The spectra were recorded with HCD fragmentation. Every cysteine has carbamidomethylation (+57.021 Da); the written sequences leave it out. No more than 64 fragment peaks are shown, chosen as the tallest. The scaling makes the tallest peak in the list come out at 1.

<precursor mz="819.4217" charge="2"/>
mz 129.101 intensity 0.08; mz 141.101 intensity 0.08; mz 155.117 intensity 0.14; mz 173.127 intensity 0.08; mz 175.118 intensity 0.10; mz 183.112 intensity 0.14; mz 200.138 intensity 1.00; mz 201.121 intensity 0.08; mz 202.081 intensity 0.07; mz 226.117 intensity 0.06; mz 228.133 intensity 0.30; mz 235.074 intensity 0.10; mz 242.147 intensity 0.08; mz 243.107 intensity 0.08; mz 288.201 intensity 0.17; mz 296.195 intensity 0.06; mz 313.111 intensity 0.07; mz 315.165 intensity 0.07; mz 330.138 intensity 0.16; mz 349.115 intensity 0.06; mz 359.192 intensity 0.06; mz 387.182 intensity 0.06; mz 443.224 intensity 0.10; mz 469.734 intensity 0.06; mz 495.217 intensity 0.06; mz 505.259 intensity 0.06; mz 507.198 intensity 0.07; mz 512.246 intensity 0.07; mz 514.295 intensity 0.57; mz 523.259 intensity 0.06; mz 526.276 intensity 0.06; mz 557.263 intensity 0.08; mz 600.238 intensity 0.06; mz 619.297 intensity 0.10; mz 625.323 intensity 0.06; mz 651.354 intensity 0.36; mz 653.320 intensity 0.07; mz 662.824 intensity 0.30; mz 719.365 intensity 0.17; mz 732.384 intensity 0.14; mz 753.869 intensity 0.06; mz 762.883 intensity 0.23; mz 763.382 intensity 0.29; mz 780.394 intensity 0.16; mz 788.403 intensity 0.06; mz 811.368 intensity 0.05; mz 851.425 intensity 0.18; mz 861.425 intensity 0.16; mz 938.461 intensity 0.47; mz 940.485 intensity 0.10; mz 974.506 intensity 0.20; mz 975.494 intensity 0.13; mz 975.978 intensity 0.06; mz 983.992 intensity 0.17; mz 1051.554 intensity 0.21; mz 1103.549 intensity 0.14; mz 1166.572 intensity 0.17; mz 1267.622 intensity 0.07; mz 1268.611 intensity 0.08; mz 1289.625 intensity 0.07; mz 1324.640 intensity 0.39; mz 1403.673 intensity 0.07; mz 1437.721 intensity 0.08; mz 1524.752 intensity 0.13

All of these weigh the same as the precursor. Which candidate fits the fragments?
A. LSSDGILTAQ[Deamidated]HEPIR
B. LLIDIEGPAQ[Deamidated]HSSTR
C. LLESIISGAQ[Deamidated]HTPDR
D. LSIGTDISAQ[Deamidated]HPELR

The answer is D, LSIGTDISAQ[Deamidated]HPELR.

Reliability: confident, 99%
Ion assignments: {"a2": 173.127, "y1": 175.118, "b2-H2O": 183.112, "b2": 201.121, "y2": 288.201, "b3-H2O": 296.195, "SIGT internal": 359.192, "IGTD internal": 387.182, "y8++": 469.734, "y4": 514.295, "y9++": 526.276, "y5": 651.354, "y12++": 662.824, "y13++": 719.365, "y14-H2O++": 753.869, "y14++": 762.883, "y14++ iso1": 763.382, "y6": 780.394, "y7": 851.425, "y8": 938.461, "y9": 1051.554, "y10": 1166.572, "y11": 1267.622, "y12": 1324.640, "y13": 1437.721, "y14": 1524.752}